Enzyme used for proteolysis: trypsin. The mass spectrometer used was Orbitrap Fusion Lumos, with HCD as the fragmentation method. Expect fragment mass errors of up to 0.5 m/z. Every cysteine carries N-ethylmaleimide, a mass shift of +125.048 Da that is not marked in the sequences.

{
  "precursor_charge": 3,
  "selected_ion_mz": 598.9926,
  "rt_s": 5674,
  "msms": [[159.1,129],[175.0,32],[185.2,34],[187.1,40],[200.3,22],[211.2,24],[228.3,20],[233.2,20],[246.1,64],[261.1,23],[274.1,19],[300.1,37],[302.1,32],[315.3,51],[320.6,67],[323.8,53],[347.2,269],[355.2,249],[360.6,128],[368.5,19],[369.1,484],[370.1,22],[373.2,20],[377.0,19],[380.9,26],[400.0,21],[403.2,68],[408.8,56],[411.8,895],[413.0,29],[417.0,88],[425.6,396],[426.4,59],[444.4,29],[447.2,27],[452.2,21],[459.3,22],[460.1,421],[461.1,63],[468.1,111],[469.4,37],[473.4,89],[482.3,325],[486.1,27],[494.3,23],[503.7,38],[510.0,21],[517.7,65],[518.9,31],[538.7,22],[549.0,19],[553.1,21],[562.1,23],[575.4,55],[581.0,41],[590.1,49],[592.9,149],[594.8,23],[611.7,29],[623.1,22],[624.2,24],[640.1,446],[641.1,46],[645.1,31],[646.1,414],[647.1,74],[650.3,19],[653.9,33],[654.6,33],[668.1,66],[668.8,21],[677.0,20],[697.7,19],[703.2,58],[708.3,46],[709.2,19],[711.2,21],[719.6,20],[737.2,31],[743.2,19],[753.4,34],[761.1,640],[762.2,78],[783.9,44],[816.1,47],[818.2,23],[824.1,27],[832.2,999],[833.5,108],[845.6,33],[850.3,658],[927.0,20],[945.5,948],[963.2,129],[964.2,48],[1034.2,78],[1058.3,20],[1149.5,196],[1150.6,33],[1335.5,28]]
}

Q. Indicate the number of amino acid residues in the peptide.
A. 16 residues long.

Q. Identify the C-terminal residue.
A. It is arginine (R).

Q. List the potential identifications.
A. FLAHGNPLLADWITAR
P(correct): 99%

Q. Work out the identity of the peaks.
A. y7 (832.2) | y8 (945.5) | b8 (850.3) | y6 (761.1) | b7++ (369.1) | b6 (640.1) | y4 (460.1) | y5 (646.1) | b8++ (425.6) | b9++ (482.3) | y3 (347.2) | b11 (1149.5) | parent-H2O+++ (592.9) | b9 (963.2) | immonium W (159.1) | y8++ or b9-H2O++ (473.4) | y6 13C (762.2) | y5 13C (647.1) | b10++ (517.7) | y4 13C (461.1) | b11++ (575.4) | b9 13C (964.2) | b6 13C (641.1) | b11 13C (1150.6) | y1 (175.0) | b7 (737.2) | b12 (1335.5) | b2 (261.1) | b6-NH3 (623.1) | y9 (1058.3)

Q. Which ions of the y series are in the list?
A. y1, y3, y4, y5, y6, y7, y8 and y9.

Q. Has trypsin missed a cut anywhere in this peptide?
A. None.